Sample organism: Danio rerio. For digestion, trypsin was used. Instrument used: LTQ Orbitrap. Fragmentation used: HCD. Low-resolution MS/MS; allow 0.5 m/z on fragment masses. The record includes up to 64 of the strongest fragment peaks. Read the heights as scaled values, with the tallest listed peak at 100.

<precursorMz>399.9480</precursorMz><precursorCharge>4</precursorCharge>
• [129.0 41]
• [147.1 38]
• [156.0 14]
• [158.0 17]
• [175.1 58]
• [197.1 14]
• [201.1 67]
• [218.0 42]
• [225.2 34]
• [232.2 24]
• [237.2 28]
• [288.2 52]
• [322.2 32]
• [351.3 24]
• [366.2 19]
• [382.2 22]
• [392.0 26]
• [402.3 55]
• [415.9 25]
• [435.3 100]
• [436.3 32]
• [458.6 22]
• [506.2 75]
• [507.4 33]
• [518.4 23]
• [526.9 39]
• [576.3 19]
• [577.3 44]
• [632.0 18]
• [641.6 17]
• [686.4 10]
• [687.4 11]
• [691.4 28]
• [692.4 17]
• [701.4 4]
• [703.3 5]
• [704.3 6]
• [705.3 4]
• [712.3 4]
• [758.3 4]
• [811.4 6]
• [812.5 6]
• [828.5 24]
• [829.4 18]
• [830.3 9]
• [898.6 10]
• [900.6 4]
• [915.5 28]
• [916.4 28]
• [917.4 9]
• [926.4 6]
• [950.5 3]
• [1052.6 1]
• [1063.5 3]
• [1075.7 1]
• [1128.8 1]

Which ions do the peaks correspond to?
175.1 is y1 +R, 288.2 is y2 +I, 435.3 is y3 +F, 506.2 is y4 +A, 577.3 is y5 +A, 691.4 is y6 +N, 828.5 is y7 +H, 915.5 is y8 +S, 458.6 is y8++, 1052.6 is y9 +H, 526.9 is y9++, 576.3 is y10++ +V, 218.0 is b2 +GC[Carbamidomethyl], 712.3 is b13++, 158.0 is y1-NH3, 811.4 is y7-NH3, 632.0 is y11-H2O++, 1063.5 is a10, 436.3 is y3 isotope, 507.4 is y4 isotope

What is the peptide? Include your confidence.
GC[Carbamidomethyl]VEVHSHNAAFIR (confident)

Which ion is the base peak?
Identity of m/z 435.3: y3 - the last 3 residues (FIR), charge 1+.

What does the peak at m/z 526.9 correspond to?
The peak at m/z 526.9 is assigned to y9++, which represents the last 9 residues (HSHNAAFIR), charge 2+.